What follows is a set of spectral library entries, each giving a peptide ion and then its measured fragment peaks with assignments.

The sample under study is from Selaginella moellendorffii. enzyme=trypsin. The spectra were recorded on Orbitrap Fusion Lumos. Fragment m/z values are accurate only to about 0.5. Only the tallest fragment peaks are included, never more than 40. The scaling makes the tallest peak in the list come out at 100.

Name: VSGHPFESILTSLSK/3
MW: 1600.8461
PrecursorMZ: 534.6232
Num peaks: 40
434.4 28 y4
449.0 20
455.2 14
464.0 38
468.6 72
469.4 16
478.0 71 b9^2
506.4 16
516.5 14
517.5 18 y5-H2O
519.2 71
520.4 15
521.1 28
522.6 31
523.3 23
525.5 85 b10-H2O^2
540.6 15
584.8 14 b11^2
597.1 13
611.7 17 y11^2
630.4 25
635.7 13
648.6 100 y6
649.6 29 y6 iso1
655.5 13
659.5 14
671.6 59
672.6 13
696.1 45
702.2 16
708.7 40 y13^2
743.2 27
752.3 68 y14^2
753.1 15
841.6 23 b8
842.6 15 b8 iso1
954.7 36 b9
955.7 17 b9 iso1
968.7 22
969.8 15
ID confidence: very strong, 98%

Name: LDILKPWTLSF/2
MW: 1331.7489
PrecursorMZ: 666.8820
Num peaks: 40
253.1 21 y2
342.3 14 b3
427.4 25 a4
429.3 14
455.3 26 b4
553.2 19 y9^2
573.6 17
574.9 21
576.0 51
577.0 16
583.6 23 b5
584.7 51 b10^2
585.6 16
600.5 20
643.7 13
645.9 18
648.7 41
649.5 100
650.4 38
654.7 41
657.2 23
658.1 81 prec-H2O^2
750.6 54 y6
751.6 23 y6 iso1
763.5 22
804.7 13
853.7 32
854.7 17
866.7 14 b7
878.7 33 y7
967.7 21 b8
991.8 19 y8
1039.8 21
1080.9 86 b9
1081.9 35 b9 iso1
1145.9 17
1146.8 17
1150.8 13 b10-NH3
1151.9 14
1167.9 22 b10
ID confidence: very strong, 99%